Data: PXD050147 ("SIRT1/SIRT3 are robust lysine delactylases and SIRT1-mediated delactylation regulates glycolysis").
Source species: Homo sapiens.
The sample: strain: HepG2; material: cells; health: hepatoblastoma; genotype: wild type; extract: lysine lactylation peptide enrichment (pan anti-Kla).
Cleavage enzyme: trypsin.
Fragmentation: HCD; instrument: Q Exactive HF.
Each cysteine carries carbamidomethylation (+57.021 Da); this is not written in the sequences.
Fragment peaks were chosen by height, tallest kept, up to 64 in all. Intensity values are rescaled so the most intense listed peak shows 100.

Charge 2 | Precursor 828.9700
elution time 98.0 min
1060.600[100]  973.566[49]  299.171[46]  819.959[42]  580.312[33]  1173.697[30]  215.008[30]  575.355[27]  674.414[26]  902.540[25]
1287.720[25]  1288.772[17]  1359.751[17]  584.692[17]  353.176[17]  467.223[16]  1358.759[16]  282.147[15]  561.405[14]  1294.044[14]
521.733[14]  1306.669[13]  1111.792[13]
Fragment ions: y9 (1060.60) | y8 (973.57) | b3 (299.17) | precursor-H2O++ (819.96) | b6-NH3 (580.31) | y10 (1173.70) | y4 (575.36) | y5 (674.41) | y7 (902.54) | y11 (1287.72) | y12 isotope (1359.75) | b4-NH3 (353.18) | b5-NH3 (467.22) | y12 (1358.76) | b3-NH3 (282.15)
Matches:
1) QGIANLSAEVVSLK[Lactyl]R (90%)
Mods: lactylation on K14 | Backbone bonds with an ion: 8 of 14 | Protein match: Nuclear factor interleukin-3-regulated protein (NFIL3, Q16649) | Protein's organism: Homo sapiens | Neutral mass: 1655.925 Da | Order taken from the database: Q1-I3, E9-V10, S12-R15